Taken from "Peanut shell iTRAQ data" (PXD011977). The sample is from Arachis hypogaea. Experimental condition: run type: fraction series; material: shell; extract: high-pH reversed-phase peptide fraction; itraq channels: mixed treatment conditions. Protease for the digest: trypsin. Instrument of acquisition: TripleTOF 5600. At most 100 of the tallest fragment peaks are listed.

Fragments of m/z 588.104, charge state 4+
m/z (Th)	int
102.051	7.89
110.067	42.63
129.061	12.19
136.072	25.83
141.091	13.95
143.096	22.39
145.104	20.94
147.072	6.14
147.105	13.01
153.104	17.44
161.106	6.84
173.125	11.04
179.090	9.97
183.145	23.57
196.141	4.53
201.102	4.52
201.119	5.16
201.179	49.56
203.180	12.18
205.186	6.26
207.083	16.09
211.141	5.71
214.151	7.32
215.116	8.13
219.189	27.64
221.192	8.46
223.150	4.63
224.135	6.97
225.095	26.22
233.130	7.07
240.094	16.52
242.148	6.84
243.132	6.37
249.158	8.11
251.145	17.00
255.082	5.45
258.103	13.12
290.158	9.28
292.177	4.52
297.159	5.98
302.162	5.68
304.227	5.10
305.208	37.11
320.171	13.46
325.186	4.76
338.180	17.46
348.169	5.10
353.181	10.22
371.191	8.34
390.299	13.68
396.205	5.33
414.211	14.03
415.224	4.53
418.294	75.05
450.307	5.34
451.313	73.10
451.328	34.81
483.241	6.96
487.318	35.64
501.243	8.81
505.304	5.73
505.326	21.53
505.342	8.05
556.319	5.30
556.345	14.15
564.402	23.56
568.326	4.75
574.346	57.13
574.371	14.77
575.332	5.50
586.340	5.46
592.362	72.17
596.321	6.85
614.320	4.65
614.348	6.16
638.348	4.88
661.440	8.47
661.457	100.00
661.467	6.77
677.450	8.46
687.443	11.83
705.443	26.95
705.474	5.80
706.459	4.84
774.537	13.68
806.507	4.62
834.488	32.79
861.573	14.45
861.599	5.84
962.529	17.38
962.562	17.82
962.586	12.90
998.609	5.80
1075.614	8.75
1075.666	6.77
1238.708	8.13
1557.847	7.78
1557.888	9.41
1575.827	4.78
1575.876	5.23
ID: [iTRAQ8plex]-ISSLEQIYLHSLPIK[iTRAQ8plex]
How sure: 0.99
Formula: C95[13C]14H181N25[15N]2O29
Bonds covered: 13 of 14
Order not fixed by the main ion series: L9-H10
Peak identities:
m/z 451.31: y1
m/z 564.40: y2
m/z 661.46: y3
m/z 774.54: y4
m/z 861.57: y5
m/z 418.29: b1
m/z 505.33: b2
m/z 592.36: b3
m/z 705.44: b4
m/z 834.49: b5
m/z 962.56: b6
m/z 1075.61: b7
m/z 1238.71: b8
m/z 1575.88: b11
m/z 487.32: b2-H2O
m/z 574.35: b3-H2O
m/z 687.44: b4-H2O
m/z 1557.85: b11-H2O
m/z 390.30: a1
m/z 677.45: a4
m/z 242.15: int. QI
m/z 243.13: int. LE
m/z 320.17: int. LHS-H2O
m/z 338.18: int. LHS
m/z 353.18: int. LEQ-H2O
m/z 371.19: int. LEQ
m/z 414.21: int. YLH
m/z 501.24: int. YLHS